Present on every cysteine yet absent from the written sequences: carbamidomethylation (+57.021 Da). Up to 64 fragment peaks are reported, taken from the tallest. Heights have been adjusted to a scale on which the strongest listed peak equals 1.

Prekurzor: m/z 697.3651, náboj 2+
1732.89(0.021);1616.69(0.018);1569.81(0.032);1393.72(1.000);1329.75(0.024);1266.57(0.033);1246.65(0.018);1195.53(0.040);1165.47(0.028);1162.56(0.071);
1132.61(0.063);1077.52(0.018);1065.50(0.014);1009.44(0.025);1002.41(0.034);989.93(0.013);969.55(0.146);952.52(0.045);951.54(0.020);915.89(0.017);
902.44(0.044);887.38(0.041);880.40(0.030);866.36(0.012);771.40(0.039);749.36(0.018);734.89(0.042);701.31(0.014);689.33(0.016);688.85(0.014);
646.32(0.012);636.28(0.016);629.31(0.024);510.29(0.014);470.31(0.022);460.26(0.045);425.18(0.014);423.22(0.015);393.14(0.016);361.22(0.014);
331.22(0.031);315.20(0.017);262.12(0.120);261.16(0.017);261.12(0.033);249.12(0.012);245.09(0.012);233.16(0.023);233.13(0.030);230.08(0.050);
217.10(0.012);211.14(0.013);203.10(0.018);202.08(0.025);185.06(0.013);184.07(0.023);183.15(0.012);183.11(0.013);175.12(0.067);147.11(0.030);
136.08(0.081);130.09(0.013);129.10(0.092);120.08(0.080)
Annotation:
175.12,y1 +R
331.22,y2 +R
460.26,y3 +E
969.55,y8
1132.61,y9 +Y
1246.65,y10 +N
262.12,b2 +FN
425.18,b3 +Y
951.54,y8-H2O
952.52,y8-NH3
245.09,b2-NH3
688.85,precursor-NH3++
1393.72,precursor
510.29,internal-PIIAD
120.08,immonium F
136.08,immonium Y
Candidate: FNYPIIADERR (near certain, 99%)
Theoretical neutral mass: 1392.7150 Da
Explained intensity: 59%
Backbone bonds with an ion: 6 of 10
From protein: Thioredoxin domain-containing protein (NEMVEDRAFT_v1g234225, A7RMT9)
Residues whose order the peaks leave open: P4-D8

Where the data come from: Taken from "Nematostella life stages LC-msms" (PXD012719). The sample was prepared from Nematostella vectensis. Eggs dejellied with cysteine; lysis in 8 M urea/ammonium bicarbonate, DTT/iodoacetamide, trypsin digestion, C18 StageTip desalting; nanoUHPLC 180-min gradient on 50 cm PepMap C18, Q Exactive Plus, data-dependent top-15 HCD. Proteins were subjected to digestion with trypsin. These are deconvoluted peaks, so an ion of higher charge, the precursor included, can appear at its 1+ m/z.